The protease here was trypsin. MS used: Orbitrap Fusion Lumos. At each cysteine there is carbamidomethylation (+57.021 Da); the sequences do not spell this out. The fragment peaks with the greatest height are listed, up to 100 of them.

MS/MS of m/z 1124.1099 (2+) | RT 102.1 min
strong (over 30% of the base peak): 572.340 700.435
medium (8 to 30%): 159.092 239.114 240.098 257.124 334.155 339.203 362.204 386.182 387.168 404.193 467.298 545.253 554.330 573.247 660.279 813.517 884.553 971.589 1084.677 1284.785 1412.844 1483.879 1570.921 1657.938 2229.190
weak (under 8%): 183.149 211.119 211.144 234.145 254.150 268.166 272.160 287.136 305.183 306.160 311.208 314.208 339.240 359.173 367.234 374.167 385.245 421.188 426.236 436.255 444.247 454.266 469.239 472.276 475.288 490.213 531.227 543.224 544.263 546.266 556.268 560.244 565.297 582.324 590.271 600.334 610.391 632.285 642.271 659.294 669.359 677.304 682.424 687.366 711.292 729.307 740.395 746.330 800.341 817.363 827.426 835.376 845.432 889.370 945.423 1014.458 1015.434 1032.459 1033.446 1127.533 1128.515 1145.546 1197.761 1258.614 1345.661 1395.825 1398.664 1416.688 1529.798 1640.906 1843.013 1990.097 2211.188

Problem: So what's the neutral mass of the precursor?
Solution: (m/z − 1.00728) × 2 = 2246.205 Da.

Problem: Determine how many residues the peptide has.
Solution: The peptide has 21 residues.

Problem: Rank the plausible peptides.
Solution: QQFWSSAQSLLSAIKPIGASK
Match confidence: confident

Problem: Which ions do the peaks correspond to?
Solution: 572.340 [y6], 700.435 [y7], 971.589 [y10], 573.247 [b4-NH3], 387.168 [b3-NH3], 257.124 [b2], 362.204 [y4], 1284.785 [y13], 1084.677 [y11], 404.193 [b3], 240.098 [b2-NH3], 159.092 [immonium W], 1657.938 [y17], 1570.921 [y16], 239.114 [b2-H2O], 554.330 [y6-H2O], 884.553 [y9], 386.182 [b3-H2O], 1483.879 [y15], 813.517 [y8], 1412.844 [y14], 660.279 [b5-NH3], 334.155 [FW internal], 339.203 [PIGA internal], 682.424 [y7-H2O], 1395.825 [y14-NH3], 1197.761 [y12], 475.288 [y5], 1416.688 [b13-H2O], 426.236 [PIGAS internal], 234.145 [y2], 1145.546 [b10-H2O], 817.363 [b7-H2O], 268.166 [PIG internal], 306.160 [FW-CO internal], 945.423 [b8-H2O], 1033.446 [b9-NH3], 1258.614 [b11-H2O], 374.167 [SSAQ internal], 1345.661 [b12-H2O], 1640.906 [y17-NH3], 272.160 [LSA internal], 183.149 [PI-CO internal], 746.330 [b6-H2O], 1032.459 [b9-H2O], 305.183 [y3], 385.245 [LLSA internal], 287.136 [SAQ internal], 590.271 [b4], 421.188 [FWS internal], 677.304 [b5], 254.150 [LSA-H2O internal], 835.376 [b7], 659.294 [b5-H2O], 314.208 [SLL internal], 211.144 [PI internal], 339.240 [IKP internal]